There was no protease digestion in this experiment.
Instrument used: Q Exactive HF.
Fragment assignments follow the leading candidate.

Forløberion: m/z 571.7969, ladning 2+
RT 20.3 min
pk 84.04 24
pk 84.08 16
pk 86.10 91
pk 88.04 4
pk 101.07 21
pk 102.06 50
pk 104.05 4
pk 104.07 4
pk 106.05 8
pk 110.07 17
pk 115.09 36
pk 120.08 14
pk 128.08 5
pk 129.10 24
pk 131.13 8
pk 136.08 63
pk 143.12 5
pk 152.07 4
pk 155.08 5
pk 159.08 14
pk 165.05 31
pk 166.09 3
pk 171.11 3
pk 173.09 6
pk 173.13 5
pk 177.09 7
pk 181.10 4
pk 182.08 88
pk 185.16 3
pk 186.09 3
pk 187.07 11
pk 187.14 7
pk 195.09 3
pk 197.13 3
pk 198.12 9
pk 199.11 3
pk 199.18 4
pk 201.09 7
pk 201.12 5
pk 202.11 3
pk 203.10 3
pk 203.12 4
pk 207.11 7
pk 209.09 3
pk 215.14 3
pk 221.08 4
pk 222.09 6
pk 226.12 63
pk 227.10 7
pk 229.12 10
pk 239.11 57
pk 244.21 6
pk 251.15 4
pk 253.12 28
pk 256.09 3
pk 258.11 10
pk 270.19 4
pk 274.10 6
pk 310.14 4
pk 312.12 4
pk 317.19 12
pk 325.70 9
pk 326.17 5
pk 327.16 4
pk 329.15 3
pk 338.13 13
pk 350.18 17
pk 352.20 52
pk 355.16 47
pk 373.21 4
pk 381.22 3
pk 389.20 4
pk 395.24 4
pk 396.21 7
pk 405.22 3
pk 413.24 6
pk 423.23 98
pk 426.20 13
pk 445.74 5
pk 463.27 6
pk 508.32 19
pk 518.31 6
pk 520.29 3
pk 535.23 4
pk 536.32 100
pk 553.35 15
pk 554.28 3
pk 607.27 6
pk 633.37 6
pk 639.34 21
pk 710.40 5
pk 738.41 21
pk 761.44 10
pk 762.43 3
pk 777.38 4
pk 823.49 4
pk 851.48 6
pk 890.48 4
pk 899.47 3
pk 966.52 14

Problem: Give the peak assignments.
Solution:
84.04	imm(E-H2O)
86.10	imm(L/I)
101.07	imm(Q)
102.06	imm(E)
110.07	imm(H)
136.08	imm(Y)
173.09	EA-CO internal
182.08	y1
198.12	PQ-CO internal
201.09	EA internal
226.12	PQ internal
239.11	b2
251.15	HI internal
253.12	y2
258.11	QE internal
317.19	b6++
329.15	QEA internal
352.20	b3
355.16	PQE internal
405.22	b4-H2O
423.23	b4
426.20	PQEA internal
445.74	b8++
508.32	a5
518.31	b5-H2O
536.32	b5
607.27	y5
633.37	b6
761.44	b7
890.48	b8

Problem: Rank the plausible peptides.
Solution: THIAIPQEAY, confident

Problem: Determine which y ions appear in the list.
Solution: y1, y2 and y5.

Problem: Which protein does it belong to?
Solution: Transcriptional regulator QRICH1 (QRICH1, Q2TAL8), residues 328 to 337.